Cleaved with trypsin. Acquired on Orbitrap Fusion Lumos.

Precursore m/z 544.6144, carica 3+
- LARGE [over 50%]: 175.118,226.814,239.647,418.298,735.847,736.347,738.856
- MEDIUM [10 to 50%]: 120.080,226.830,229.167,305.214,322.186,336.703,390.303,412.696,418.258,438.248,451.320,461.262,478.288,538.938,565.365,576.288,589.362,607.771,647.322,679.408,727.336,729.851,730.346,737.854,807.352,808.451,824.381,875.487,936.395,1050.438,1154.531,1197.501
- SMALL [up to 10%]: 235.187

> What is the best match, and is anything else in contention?
[+304.2071]-LFNEC[+57.0215]ADFRR
Conf.: 99%
Could also be: none

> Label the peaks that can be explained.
[(175.118, "y1 +R"), (478.288, "y3 +FR"), (239.647, "y3^2"), (824.381, "y6 +C[+57.0215]AD"), (412.696, "y6^2"), (607.771, "y9^2 +FNE"), (418.298, "b1 +[+304.2071]-L"), (565.365, "b2 +F"), (679.408, "b3 +N"), (808.451, "b4 +E"), (461.262, "y3-NH3"), (576.288, "y4-NH3"), (647.322, "y5-NH3"), (807.352, "y6-NH3"), (936.395, "y7-NH3"), (1050.438, "y8-NH3"), (1197.501, "y9-NH3"), (390.303, "a1"), (538.938, "p-NH3^3"), (120.080, "imm. F"), (305.214, "whole tag")]

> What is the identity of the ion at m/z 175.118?
mz=175.118; ion=y1; description=the last residue (R), charge 1+

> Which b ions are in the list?
b1, b2, b3 and b4.